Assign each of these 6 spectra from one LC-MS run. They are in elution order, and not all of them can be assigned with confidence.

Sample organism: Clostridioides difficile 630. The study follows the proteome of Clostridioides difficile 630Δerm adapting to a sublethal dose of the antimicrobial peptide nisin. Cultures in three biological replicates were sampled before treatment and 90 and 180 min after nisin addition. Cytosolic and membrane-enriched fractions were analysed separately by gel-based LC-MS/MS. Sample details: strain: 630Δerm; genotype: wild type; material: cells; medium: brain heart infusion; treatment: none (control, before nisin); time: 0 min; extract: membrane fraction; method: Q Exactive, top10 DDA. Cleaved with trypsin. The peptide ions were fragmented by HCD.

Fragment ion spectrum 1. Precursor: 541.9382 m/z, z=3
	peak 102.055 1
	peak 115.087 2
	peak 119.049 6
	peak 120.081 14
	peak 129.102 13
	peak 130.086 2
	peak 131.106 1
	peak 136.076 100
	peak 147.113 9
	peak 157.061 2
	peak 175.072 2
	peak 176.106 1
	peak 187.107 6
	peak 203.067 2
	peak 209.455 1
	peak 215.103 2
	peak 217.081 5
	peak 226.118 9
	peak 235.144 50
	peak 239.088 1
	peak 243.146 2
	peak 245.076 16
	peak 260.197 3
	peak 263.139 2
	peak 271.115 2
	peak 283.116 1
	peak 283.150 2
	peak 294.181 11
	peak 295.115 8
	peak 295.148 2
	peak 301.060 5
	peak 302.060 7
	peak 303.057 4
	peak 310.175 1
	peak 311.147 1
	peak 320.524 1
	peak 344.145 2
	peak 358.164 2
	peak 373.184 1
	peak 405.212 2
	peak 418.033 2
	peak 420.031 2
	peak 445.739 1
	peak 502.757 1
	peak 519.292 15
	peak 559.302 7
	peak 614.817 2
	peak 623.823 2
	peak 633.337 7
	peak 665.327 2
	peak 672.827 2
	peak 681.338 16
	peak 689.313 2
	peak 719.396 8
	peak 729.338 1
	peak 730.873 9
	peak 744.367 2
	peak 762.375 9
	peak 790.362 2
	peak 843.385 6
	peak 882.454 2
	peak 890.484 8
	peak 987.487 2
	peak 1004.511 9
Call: YVDELNKENPQFK
Confidence: 99%
Backbone bonds with an ion: 11 of 12 | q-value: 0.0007 | Organism: Clostridioides difficile
Fragment matches: 102.055 is immonium E, 120.081 is immonium F, 129.102 is y1-H2O, 130.086 is y1-NH3, 136.076 is immonium Y, 147.113 is y1, 187.107 is internal-VD-CO, 215.103 is internal-VD, 217.081 is internal-DE-CO, 226.118 is internal-PQ, 235.144 is a2, 243.146 is internal-NK, 245.076 is internal-DE, 263.139 is b2, 294.181 is y2, 344.145 is internal-VDE, 373.184 is internal-PQF, 405.212 is y3-NH3, 445.739 is y7++, 502.757 is y8++, 519.292 is y4, 559.302 is y9++, 614.817 is y10-H2O++, 623.823 is y10++, 633.337 is y5, 672.827 is y11-NH3++, 681.338 is y11++, 730.873 is y12++, 744.367 is y6-H2O, 762.375 is y6, 987.487 is y8-NH3, 1004.511 is y8

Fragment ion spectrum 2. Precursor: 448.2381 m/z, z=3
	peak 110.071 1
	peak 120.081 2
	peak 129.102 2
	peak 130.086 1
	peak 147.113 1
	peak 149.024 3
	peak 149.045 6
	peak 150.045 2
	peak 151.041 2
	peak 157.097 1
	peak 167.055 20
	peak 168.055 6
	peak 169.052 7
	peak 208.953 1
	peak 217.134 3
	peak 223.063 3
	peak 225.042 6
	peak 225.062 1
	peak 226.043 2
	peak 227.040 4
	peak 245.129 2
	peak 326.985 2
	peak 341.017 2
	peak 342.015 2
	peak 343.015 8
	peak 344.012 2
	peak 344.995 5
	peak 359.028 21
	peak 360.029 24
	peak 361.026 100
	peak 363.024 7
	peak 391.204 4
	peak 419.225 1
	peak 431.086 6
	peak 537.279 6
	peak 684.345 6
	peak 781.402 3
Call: SPEEVAHSFLVK
Confidence: 60%
Fragment matches: 110.071 is immonium H, 120.081 is immonium F, 129.102 is y1-H2O, 130.086 is y1-NH3, 147.113 is y1, 157.097 is a2, 419.225 is y11+++

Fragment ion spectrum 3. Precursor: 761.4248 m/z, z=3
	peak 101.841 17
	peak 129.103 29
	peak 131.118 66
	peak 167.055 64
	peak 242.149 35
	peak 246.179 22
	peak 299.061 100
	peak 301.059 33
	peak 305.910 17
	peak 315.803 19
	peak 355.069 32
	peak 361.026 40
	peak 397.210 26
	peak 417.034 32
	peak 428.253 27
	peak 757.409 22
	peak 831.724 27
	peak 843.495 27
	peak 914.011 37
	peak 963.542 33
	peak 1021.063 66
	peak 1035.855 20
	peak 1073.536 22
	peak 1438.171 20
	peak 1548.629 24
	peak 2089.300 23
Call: LQDVSLINEDAIKEAGGIAVVK
Confidence: 90%
Backbone bonds with an ion: 6 of 21 | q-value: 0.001 | Organism: Clostridioides difficile
Fragment matches: 129.103 is y1-H2O, 242.149 is b2, 246.179 is y2, 757.409 is y15++, 843.495 is y9, 914.011 is y18++, 963.542 is y19++, 1021.063 is y20++

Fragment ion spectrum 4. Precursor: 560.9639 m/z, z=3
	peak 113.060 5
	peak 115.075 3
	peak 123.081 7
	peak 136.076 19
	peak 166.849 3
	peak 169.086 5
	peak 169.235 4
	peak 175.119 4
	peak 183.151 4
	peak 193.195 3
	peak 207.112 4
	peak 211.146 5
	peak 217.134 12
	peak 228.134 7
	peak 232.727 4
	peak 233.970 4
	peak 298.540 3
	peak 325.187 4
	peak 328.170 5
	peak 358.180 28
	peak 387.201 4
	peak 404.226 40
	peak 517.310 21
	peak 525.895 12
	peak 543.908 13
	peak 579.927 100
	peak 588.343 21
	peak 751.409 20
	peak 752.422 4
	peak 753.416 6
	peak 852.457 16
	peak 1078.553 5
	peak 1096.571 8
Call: INPIM[+15.9949]PFTYAIGATR
Confidence: 99%
Backbone bonds with an ion: 9 of 14 | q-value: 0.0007 | Organism: Clostridioides difficile
Fragment matches: 136.076 is immonium Y, 175.119 is y1, 183.151 is internal-PI-CO, 211.146 is internal-PI, 228.134 is b2, 325.187 is b3, 358.180 is internal-PIM[+15.9949], 387.201 is y4-NH3, 404.226 is y4, 517.310 is y5, 588.343 is y6, 751.409 is y7, 852.457 is y8, 1078.553 is y10-H2O, 1096.571 is y10

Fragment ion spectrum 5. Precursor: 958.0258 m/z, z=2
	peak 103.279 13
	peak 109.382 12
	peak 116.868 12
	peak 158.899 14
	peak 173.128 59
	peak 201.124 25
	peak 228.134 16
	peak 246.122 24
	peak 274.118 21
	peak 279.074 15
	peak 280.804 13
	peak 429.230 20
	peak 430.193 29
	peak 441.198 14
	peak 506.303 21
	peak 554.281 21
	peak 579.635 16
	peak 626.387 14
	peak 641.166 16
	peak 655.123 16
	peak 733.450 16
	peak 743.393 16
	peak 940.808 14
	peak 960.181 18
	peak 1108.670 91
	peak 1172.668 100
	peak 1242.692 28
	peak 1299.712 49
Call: SIIDSNIPDDILIVM[+15.9949]IK
Confidence: 90%
Backbone bonds with an ion: 4 of 16 | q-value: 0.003 | Organism: Clostridioides difficile
Fragment matches: 173.128 is a2, 201.124 is b2, 429.230 is b4, 430.193 is internal-IDSN, 441.198 is internal-IPDD, 506.303 is y4, 554.281 is internal-PDDIL, 743.393 is b7, 1108.670 is y10-CH4SO, 1172.668 is y10

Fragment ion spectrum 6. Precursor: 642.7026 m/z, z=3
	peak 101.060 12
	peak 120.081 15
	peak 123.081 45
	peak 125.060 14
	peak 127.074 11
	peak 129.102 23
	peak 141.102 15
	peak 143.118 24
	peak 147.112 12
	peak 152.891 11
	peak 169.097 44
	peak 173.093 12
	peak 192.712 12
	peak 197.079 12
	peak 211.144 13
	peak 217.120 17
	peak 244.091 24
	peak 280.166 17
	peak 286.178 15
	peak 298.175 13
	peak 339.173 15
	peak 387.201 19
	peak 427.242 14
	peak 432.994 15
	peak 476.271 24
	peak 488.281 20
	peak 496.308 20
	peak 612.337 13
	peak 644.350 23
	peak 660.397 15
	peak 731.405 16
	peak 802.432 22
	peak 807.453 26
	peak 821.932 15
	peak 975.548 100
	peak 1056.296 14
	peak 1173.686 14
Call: ENIPLSVVVPAFAISELK
Confidence: 90%
Backbone bonds with an ion: 7 of 17 | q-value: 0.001 | Organism: Clostridioides difficile
Fragment matches: 120.081 is immonium F, 129.102 is y1-H2O, 147.112 is y1, 244.091 is b2, 280.166 is internal-PLS-H2O, 286.178 is y5-H2O++, 298.175 is internal-PLS, 387.201 is internal-PAFA, 476.271 is y4, 488.281 is y9++, 496.308 is internal-PLSVV, 660.397 is y6, 807.453 is y7, 975.548 is y9, 1173.686 is y11